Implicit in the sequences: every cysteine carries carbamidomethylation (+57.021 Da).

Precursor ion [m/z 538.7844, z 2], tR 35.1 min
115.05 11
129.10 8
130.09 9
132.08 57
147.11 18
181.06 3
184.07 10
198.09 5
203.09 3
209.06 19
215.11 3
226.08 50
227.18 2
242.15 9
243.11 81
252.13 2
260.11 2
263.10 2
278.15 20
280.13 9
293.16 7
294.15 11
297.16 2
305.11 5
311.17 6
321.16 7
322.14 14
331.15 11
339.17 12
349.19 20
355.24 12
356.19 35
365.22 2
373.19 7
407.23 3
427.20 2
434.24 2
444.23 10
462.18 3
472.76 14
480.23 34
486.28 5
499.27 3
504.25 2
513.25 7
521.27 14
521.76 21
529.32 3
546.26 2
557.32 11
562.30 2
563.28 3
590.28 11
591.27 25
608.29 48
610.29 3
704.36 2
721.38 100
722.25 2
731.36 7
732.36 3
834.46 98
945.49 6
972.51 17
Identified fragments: y1 at 147.11; y2 at 278.15; y3 at 349.19; y4 at 480.23; y5 at 608.29; y6 at 721.38; y7 at 834.46; b2 at 243.11; b3 at 356.19; y1-H2O at 129.10; y1-NH3 at 130.09; y5-NH3 at 591.27; y8-NH3 at 945.49; b2-NH3 at 226.08; b3-NH3 at 339.17; a2 at 215.11; MA internal at 203.09; LI internal at 227.18; QL internal at 242.15; QM internal at 260.11; QMA internal at 331.15; QLI internal at 355.24; IQM internal at 373.19; IQMA internal at 444.23; QMAM internal at 462.18; LIQM internal at 486.28
Top hit: NQLIQMAMK
Est. probability: 0.99
PTMs: none
Error: +2.3 ppm
Intensity explained: 67%
Precursor neutral mass: 1075.554 Da
Stretches of unproven order: N1-Q2

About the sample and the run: The specimen is from Homo sapiens. The digest was prepared with trypsin. Fragmentation: HCD.